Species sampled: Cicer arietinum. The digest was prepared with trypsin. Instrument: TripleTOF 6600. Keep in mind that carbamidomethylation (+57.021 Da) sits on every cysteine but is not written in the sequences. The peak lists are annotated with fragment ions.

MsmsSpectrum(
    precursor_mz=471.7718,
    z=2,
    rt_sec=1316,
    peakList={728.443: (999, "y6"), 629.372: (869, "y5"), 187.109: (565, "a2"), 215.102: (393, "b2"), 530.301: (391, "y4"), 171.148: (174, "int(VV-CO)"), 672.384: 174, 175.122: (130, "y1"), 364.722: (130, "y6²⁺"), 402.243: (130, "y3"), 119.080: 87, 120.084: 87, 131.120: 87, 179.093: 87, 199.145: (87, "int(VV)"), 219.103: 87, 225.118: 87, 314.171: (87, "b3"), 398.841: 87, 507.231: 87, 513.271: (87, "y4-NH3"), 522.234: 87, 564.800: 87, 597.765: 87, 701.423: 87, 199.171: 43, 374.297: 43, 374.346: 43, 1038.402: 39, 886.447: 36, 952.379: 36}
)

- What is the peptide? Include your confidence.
  1) DVVVQNLR [confident]